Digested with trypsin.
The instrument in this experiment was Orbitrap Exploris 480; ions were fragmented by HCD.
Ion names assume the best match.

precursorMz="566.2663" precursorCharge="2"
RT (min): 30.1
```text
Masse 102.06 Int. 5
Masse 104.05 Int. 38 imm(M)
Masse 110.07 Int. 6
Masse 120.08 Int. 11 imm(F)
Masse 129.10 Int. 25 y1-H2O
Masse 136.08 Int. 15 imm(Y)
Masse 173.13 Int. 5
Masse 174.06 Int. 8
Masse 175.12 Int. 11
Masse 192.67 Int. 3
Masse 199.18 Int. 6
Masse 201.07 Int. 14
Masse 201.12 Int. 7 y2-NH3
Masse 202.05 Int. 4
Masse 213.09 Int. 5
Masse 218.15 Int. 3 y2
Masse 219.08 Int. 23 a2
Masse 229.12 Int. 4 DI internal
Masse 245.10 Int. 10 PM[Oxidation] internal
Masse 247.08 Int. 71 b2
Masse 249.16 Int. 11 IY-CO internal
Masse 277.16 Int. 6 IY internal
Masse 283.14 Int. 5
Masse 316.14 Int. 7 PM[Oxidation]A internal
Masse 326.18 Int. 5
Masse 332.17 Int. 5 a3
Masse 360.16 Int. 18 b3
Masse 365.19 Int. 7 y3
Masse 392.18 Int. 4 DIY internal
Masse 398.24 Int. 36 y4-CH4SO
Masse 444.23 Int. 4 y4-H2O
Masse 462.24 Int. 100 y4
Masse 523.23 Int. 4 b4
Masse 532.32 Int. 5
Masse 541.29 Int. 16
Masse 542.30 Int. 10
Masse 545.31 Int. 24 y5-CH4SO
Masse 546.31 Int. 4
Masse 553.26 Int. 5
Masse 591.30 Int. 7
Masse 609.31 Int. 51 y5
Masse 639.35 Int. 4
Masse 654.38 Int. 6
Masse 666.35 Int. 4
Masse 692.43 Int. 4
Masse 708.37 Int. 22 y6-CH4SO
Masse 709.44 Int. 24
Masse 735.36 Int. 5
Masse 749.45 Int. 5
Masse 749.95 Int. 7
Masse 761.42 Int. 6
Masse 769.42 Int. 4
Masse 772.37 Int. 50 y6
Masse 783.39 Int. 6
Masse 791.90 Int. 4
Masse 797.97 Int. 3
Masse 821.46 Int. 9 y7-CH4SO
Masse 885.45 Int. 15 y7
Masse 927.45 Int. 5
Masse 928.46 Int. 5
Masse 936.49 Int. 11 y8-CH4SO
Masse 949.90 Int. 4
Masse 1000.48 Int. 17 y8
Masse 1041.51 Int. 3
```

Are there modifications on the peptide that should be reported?
Yes. On the peptide: oxidation on M7.

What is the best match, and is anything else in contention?
MDIYFPM[Oxidation]AK
Reliability: almost certain
Next best: none in contention

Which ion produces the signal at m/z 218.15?
The ion observed at m/z 218.15 is y2. It represents the last 2 residues (AK), charge 1+.

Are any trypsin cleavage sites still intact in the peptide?
No missed cleavages.

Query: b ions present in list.
b2, b3 and b4.

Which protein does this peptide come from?
Methyltetrahydrofolate--corrinoid methyltransferase (GFC01_12460, A0A6N7ISZ0, Desulfofundulus thermobenzoicus), residues 107 to 115; it is shared, with other genes numbering 1.